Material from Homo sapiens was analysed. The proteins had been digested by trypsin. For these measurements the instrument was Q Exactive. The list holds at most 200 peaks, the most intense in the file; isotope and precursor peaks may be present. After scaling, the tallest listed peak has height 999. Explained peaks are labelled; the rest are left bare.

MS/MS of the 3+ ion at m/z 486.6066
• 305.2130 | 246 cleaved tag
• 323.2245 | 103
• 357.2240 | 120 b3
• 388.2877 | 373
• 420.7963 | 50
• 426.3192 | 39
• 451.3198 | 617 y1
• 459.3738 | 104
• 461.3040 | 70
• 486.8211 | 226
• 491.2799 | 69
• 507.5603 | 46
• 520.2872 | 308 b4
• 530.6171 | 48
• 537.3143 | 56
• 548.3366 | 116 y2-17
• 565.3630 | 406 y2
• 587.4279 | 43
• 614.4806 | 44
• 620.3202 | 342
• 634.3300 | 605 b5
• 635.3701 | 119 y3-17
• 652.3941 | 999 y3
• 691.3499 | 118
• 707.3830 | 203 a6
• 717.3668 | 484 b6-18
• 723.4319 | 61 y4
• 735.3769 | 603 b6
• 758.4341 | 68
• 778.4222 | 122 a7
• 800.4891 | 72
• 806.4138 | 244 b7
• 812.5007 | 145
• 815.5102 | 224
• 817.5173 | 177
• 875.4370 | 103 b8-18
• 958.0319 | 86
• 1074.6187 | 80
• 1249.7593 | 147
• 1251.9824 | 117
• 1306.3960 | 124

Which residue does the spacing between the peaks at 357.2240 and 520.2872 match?
A difference of 163.0632 is observed; it matches tyrosine (Y), residue mass 163.0633.

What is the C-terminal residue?
That is lysine (K).

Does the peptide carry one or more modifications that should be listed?
The answer is yes: a TMTpro tag on K10.

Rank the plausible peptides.
RLSYNTASNK(tmtpro)
Confidence: 0.99
Also possible: -

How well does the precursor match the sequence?
m/z calculated: 486.6059. Resulting error: +1.4 ppm.

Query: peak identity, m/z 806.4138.
m/z 806.4138 is due to b7, that is, the first 7 residues (RLSYNTA), charge 1+.

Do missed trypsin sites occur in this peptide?
Missed cleavage count: 1; located after R1.

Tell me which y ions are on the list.
y1, y2, y3 and y4.